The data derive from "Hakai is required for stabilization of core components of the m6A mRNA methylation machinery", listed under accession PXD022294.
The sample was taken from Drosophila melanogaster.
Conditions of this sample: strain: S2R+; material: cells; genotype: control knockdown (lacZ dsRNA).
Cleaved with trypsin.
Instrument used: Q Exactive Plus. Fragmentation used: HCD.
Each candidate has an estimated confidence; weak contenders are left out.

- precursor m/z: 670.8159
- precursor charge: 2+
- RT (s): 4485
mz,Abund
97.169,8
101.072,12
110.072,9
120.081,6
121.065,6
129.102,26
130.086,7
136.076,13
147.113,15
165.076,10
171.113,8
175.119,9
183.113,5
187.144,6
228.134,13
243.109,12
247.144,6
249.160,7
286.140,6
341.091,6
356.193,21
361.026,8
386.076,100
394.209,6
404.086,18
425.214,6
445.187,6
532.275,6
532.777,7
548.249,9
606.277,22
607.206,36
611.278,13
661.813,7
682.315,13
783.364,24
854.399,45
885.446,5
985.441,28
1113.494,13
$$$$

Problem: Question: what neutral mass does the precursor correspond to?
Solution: The value is 1339.617 Da, the product of (m/z − 1.00728) and 2.

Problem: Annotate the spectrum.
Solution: y1 +R (175.119) | y3 +SY (425.214) | y5 +AD (611.278) | y6 +A (682.315) | y7 +T (783.364) | y8 +A (854.399) | y9 +M (985.441) | y10 +Q (1113.494) | b2 +IN (228.134) | b3 +Q (356.193) | y10-H2O 2+ (548.249) | precursor-H2O 2+ (661.813) | internal-NQMA (445.187) | imm. Q (101.072) | imm. Y (136.076)

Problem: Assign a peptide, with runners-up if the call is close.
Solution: INQMATAADSYR
Confidence: 0.99

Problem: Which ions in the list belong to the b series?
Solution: b2 and b3.

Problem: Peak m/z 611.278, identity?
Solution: The ion at m/z 611.278 is y5, corresponding to the last 5 residues (ADSYR), charge 1+.